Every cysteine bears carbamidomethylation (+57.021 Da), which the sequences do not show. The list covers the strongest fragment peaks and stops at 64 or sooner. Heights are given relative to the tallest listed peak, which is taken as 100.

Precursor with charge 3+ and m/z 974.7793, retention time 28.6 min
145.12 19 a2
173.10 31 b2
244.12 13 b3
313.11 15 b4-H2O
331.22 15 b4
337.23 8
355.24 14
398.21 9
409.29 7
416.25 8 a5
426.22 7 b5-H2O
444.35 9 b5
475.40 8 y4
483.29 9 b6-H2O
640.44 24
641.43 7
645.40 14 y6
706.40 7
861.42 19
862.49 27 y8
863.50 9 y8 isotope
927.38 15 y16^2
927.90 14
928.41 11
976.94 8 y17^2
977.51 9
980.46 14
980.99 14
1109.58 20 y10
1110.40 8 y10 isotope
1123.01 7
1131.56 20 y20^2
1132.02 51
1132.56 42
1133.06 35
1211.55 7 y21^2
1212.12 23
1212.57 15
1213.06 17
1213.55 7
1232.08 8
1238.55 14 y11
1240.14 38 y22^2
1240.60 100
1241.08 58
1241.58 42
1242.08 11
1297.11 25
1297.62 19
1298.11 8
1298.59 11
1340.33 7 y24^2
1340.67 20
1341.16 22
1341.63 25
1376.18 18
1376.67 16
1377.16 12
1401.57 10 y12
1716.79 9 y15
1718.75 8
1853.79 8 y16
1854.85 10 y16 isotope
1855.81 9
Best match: TAASLGCPVLVHAEDYESCGCGIQTAR - very high, 99%
Modifications: only the fixed ones; Molecular formula: C120H192N36O43S3; Precursor error: +1.9 ppm; Share of listed intensity explained: 32%; Backbone bonds with an ion: 15 of 26; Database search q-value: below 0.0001; Protein match: Dihydropyrimidinase (Nmar_0214, A9A2Y2); Protein's organism: Nitrosopumilus maritimus; Order not fixed by the main ion series: T1-A2, P8-L10, A13-D15, S18-C19, G20-C21, G22-I23, Q24-R27

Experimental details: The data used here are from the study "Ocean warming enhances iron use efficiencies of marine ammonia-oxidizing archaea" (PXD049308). Sample organism: Nitrosopumilus maritimus SCM1. The sample: strain: SCM1; material: whole cells; medium: trace metal clean medium with 1 mM ammonia. Enzymatic digestion was performed using trypsin. The instrument in this experiment was Orbitrap Fusion. Fragment m/z values are accurate only to about 0.5.